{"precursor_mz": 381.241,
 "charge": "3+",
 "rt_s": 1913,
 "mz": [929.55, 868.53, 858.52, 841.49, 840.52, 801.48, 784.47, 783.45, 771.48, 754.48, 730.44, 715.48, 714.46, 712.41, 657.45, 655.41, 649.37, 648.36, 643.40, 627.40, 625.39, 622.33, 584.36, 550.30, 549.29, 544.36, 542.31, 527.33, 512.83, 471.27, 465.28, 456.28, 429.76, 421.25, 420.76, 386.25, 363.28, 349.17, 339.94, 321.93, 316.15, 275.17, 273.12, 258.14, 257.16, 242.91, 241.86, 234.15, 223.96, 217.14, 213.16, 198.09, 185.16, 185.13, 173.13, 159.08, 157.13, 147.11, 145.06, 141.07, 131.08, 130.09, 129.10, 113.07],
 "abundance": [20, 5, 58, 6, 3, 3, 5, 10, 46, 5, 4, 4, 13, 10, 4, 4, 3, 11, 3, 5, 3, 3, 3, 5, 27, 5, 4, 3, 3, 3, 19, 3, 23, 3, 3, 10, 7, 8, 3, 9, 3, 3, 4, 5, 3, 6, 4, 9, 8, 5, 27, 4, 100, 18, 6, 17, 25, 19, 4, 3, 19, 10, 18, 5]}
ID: VLASGGLRIQK
Chance of being right: 0.99
Molecular formula: C50H92N16O14 | Calculated monoisotopic mass: 1140.6979 Da | Bonds covered: 7 of 10 | Protein match: Protein sidekick-1 (SDK1, Q7Z5N4) | Protein positions: 437-447 | Protein's organism: Homo sapiens | Observed mass: 1140.701 Da | Order taken from the database: V1-L2, G6-L7, R8-I9
Peak assignments: 129.10 [y1-18], 130.09 [y1-17], 131.08 [internal AS-28], 141.07 [internal AS-18], 145.06 [internal SG], 147.11 [y1], 157.13 [internal LA-28], 159.08 [internal AS], 185.13 [internal LA], 185.16 [a2], 213.16 [b2], 257.16 [y2-18], 258.14 [y2-17], 273.12 [internal ASGG], 275.17 [y2], 386.25 [y7^2+], 420.76 [y8-18^2+], 421.25 [y8-17^2+], 429.76 [y8^2+], 456.28 [y9-18^2+], 465.28 [y9^2+], 527.33 [y4-17], 544.36 [y4], 714.46 [y6], 771.48 [y7], 841.49 [y8-17], 858.52 [y8], 929.55 [y9]

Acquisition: The biological material was derived from Homo sapiens. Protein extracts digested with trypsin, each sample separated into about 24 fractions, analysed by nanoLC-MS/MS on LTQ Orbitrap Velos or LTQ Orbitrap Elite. The sample was digested using trypsin. Fragmented by HCD.